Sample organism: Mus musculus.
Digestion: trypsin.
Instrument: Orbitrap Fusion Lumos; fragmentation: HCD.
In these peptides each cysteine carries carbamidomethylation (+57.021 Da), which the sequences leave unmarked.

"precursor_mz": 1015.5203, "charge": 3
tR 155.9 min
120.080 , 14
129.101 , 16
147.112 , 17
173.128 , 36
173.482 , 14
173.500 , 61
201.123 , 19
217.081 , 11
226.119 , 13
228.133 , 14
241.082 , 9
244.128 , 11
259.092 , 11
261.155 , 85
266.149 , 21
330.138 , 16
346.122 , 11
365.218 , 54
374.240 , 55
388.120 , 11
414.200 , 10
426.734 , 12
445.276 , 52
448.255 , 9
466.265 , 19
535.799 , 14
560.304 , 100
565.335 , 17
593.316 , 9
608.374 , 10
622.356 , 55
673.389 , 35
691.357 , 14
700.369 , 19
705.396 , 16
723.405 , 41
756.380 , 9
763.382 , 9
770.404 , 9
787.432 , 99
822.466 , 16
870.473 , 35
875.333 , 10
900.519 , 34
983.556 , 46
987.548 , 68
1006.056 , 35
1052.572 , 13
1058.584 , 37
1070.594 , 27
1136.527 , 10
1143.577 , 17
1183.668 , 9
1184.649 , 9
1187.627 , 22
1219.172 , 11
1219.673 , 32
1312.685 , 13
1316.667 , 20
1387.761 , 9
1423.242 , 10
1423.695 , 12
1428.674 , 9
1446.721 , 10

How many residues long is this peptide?
Residue count: 30.

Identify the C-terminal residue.
Lysine, i.e. K.

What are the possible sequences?
1. TVPPAVTGVTFLSGGQSEEEASINLN[Deamidated]AINK (prob. 0.99)

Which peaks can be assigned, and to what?
- immonium F, 120.080
- y1-H2O, 129.101
- y1, 147.112
- a2, 173.128
- b2, 201.123
- SE internal, 217.081
- IN internal, 228.133
- EE-H2O internal, 241.082
- y2-NH3, 244.128
- EE internal, 259.092
- y2, 261.155
- PPA internal, 266.149
- SGGQ internal, 330.138
- SEE internal, 346.122
- VPPA internal, 365.218
- y3, 374.240
- NLN[Deamidated]A internal, 414.200
- y4, 445.276
- b5-H2O, 448.255
- b5, 466.265
- y5, 560.304
- b6, 565.335
- y6, 673.389
- b8-H2O, 705.396
- b8, 723.405
- y7-NH3, 770.404
- y7, 787.432
- b9, 822.466
- y8, 900.519
- y9, 987.548
- b11-H2O, 1052.572
- y10, 1058.584
- b11, 1070.594
- b12, 1183.668
- y11, 1187.627
- y12, 1316.667
- y13-NH3, 1428.674

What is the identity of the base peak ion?
Peak at m/z 560.304, assigned y5: the last 5 residues (NAINK), charge 1+.

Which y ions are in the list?
y1, y2, y3, y4, y5, y6, y7, y8, y9, y10, y11 and y12.